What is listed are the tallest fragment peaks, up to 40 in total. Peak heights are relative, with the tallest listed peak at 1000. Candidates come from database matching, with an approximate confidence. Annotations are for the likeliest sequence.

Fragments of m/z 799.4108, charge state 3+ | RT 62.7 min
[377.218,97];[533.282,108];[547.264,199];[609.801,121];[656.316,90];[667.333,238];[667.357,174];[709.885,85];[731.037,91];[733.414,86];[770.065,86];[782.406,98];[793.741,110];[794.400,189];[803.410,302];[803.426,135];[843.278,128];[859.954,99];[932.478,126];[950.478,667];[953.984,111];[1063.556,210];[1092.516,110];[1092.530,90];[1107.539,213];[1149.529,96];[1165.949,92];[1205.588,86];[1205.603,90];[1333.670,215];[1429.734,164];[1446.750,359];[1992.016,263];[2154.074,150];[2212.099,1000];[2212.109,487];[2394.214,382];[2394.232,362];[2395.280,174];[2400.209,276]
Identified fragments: 803.41 y7, 950.48 y8, 1063.56 y9, 1992.02 y17, 2212.10 y19, 1092.52 b10, 1205.60 b11, 1333.67 b12, 667.33 b12++, 1446.75 b13, 932.48 y8-H2O, 1429.73 b13-NH3, 793.74 precursor-NH3+++
ID: AIGYESDKDILQIFDLAEEVK
Conf.: 0.90
Mods: none; Molecular formula: C108H170N24O37; Theoretical neutral mass: 2395.2159 Da; Protein: DNA-directed RNA polymerase subunit beta (rpoB, A0A3M7L914); Position in protein: 210-230; Order not shown by the fragments: A1-I2, G3-Y4, E5-I10, D15-K21

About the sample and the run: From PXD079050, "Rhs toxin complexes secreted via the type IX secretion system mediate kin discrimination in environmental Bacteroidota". The sample was taken from Chryseobacterium nematophagum. Experimental condition: material: culture supernatant (secreted proteins); genotype: wild type; time: overnight culture; extract: TCA precipitation. Enzymatic digestion was performed using trypsin. Tandem mass spectra were obtained on timsTOF HT.